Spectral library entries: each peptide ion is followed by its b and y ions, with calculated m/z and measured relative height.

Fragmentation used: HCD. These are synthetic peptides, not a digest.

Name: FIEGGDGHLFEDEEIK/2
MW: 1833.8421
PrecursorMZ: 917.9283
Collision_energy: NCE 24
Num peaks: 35
147.113 21 y1
260.197 34 y2
261.160 24 b2
389.239 8 y3
390.202 9 b3
447.224 2 b4
504.245 1 b5
518.282 27 y4
608.796 5 y10^2+
619.272 12 b6
633.309 16 y5
659.291 2 b12^2+
676.294 2 b7
694.820 8 y12^2+
723.331 55 y13^2+
762.352 16 y6
787.852 100 y14^2+
813.353 24 b8
844.394 13 y15^2+
844.876 17 b15^2+
909.420 87 y7
926.437 25 b9
1022.504 31 y8
1073.505 10 b10
1159.563 10 y9
1202.548 9 b11
1216.584 21 y10
1317.575 18 b12
1331.611 6 y11
1388.633 8 y12
1445.654 22 y13
1446.617 18 b13
1574.697 23 y14
1575.660 39 b14
1688.744 14 b15

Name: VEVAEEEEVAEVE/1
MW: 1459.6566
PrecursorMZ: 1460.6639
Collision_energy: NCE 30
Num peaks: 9
229.118 38 b2
328.187 34 b3
399.224 29 b4
528.266 50 b5
657.309 55 b6
786.352 93 b7
915.394 100 b8
1014.463 34 b9
1085.500 17 b10

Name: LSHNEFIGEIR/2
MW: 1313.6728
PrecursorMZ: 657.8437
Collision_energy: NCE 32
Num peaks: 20
175.119 16 y1
201.123 2 b2
288.203 46 y2
338.182 21 b3
417.246 2 y3
452.225 8 b4
474.267 30 y4
557.786 100 y9^2+
581.268 9 b5
587.351 23 y5
601.302 32 y10^2+
728.336 8 b6
734.420 37 y6
841.420 3 b7
863.462 42 y7
898.442 1 b8
977.505 92 y8
1027.484 3 b9
1114.564 7 y9
1201.596 3 y10

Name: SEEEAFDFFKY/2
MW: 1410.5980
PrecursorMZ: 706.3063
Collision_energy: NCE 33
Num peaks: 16
182.081 12 y1
217.082 100 b2
310.176 58 y2
346.124 28 b3
457.245 25 y3
475.167 10 b4
546.204 9 b5
604.313 20 y4
693.273 3 b6
719.340 27 y5
808.300 4 b7
866.408 28 y6
937.445 33 y7
955.368 2 b8
1066.488 20 y8
1195.531 25 y9

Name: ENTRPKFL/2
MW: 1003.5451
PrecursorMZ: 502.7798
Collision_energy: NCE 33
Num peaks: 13
132.102 31 y1
244.093 13 b2
279.170 56 y2
437.233 61 b7^2+
438.259 11 y7^2+
501.242 29 b4
504.318 13 y4
598.294 8 b5
660.419 12 y5
726.389 100 b6
761.467 36 y6
873.458 27 b7
875.510 21 y7

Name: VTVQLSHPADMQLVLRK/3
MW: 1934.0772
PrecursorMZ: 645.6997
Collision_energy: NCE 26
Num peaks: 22
147.113 4 y1
201.123 48 b2
314.729 4 y5^2+
416.298 7 y3
428.250 11 b4
444.278 11 y7^2+
515.366 13 y4
541.334 7 b5
585.837 28 y10^2+
628.450 13 y5
654.366 26 y11^2+
697.882 59 y12^2+
754.424 70 y13^2+
756.509 4 y6
765.425 4 b7
818.454 80 y14^2+
867.988 100 y15^2+
887.549 4 y7
918.512 43 y16^2+
1002.576 4 y8
1048.542 4 b10
1170.666 17 y10

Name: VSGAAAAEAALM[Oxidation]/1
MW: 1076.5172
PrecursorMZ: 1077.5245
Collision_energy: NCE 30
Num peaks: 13
166.053 56 y1
279.137 74 y2
315.166 13 b4
350.174 28 y3
386.203 41 b5
421.212 28 y4
457.241 73 b6
528.278 62 b7
550.254 11 y5
621.291 17 y6
657.320 84 b8
728.357 100 b9
799.394 49 b10

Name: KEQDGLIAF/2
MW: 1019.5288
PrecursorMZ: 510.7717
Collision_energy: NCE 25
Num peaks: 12
166.086 79 y1
237.123 62 y2
336.172 2 b6^2+
350.207 3 y3
386.203 1 b3
392.714 6 b7^2+
428.232 5 b8^2+
501.230 4 b4
558.252 2 b5
671.336 52 b6
784.420 100 b7
855.457 63 b8

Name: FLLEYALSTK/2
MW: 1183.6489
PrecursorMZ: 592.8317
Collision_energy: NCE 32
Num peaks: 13
147.113 4 y1
248.160 8 y2
261.160 91 b2
335.193 32 y3
374.244 7 b3
448.277 18 y4
462.755 3 y8^2+
503.286 2 b4
519.314 19 y5
682.377 48 y6
811.420 50 y7
924.504 100 y8
1037.588 10 y9

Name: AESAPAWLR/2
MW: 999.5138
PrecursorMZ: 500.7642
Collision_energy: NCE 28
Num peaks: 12
175.119 6 y1
201.087 76 b2
288.119 26 b3
288.203 6 y2
321.690 67 y5^2+
357.208 5 y6^2+
359.156 5 b4
474.282 6 y3
545.319 6 y4
642.372 100 y5
713.409 12 y6
800.441 73 y7

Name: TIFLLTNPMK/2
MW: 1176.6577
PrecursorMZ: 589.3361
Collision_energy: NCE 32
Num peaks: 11
147.113 9 y1
215.139 53 b2
278.153 3 y2
362.207 19 b3
375.206 44 y3
475.292 5 b4
489.249 13 y4
590.297 31 y5
703.381 58 y6
816.465 35 y7
963.533 100 y8